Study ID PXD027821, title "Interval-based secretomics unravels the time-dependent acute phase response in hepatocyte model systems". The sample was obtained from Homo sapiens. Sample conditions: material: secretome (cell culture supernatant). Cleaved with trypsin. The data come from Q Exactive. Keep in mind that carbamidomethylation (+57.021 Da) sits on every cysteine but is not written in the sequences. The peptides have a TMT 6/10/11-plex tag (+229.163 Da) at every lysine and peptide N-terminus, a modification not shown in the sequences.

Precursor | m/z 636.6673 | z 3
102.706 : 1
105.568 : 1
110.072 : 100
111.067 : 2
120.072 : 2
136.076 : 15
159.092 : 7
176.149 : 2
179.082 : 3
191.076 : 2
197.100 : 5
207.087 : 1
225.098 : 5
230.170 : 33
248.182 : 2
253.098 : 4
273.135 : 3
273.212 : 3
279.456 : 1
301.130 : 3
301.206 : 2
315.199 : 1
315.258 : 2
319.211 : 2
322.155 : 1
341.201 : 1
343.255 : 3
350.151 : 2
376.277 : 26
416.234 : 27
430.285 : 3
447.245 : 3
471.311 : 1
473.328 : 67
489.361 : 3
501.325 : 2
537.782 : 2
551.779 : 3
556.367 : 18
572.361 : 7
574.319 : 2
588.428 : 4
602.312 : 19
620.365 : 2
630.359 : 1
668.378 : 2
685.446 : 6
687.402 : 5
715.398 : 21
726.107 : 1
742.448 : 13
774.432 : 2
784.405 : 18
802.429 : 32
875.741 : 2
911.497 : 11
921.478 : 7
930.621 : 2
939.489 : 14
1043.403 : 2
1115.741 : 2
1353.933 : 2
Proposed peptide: ADWLSHYWM(ox)PK
How sure: confident
Lower-ranked matches: none
Formula: C85[13C]8H132N18[15N]2O21S
Backbone bonds with an ion: 10 of 10
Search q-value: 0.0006
Measured neutral mass: 1906.980 Da
Order taken from the database: none
Fragment ions:
- y1, 376.277
- y2, 473.328
- y3, 620.365
- b1, 301.206
- b2, 416.234
- b3, 602.312
- b4, 715.398
- b5, 802.429
- b6, 939.489
- b7²⁺, 551.779
- y3-CH4SO, 556.367
- y4-CH4SO, 742.448
- b6-H2O, 921.478
- a1, 273.212
- a3, 574.319
- a4, 687.402
- a5, 774.432
- a6, 911.497
- int(SH-H2O), 207.087
- int(SH), 225.098
- int(HY-CO), 273.135
- int(HY), 301.130
- int(YW-CO), 322.155
- int(YW), 350.151
- H immonium, 110.072
- Y immonium, 136.076
- W immonium, 159.092
- whole tag, 230.170